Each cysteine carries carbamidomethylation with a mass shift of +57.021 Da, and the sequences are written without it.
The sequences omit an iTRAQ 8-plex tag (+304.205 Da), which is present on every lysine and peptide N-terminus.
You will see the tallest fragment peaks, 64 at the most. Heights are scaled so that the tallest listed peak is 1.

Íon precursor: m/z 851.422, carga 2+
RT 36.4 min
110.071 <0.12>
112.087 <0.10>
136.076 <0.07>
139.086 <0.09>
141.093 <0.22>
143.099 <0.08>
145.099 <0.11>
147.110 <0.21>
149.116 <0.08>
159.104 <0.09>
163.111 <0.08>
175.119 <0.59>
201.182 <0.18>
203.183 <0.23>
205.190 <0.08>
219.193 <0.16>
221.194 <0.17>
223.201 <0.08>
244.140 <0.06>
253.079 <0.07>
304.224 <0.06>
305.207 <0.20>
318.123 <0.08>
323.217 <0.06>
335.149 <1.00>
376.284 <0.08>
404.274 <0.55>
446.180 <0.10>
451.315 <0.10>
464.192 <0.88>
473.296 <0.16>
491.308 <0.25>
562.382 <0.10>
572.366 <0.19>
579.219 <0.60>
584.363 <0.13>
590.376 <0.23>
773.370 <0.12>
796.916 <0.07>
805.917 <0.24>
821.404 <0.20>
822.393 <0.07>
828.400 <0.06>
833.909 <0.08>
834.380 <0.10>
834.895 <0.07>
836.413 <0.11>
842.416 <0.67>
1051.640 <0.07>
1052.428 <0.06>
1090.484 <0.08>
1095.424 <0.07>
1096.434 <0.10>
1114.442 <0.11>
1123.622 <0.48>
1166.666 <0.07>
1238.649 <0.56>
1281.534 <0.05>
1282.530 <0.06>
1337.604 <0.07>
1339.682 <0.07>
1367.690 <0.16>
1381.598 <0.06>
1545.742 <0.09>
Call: VSVPIVSDDECR + a sodium ion in place of a proton (+21.982 Da) (site open)
Confidence in the match: 90%
Alternatives: none found
Assigned peaks: 175.119 (y1), 335.149 (y2), 464.192 (y3), 579.219 (y4), 404.274 (b1), 491.308 (b2), 590.376 (b3), 1123.622 (b8), 1238.649 (b9), 1367.690 (b10), 318.123 (y2-NH3), 446.180 (y3-H2O), 1095.424 (y9-NH3), 1281.534 (y11-NH3), 473.296 (b2-H2O), 572.366 (b3-H2O), 376.284 (a1), 562.382 (a3), 842.416 (precursor-H2O++), 112.087 (imm. R-NH3), 1282.530 (y11-NH3 isotope)

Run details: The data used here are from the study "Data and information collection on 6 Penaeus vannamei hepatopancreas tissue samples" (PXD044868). Sample source (organism): Penaeus vannamei. The digest was prepared with trypsin. The mass spectrometer was Q Exactive HF.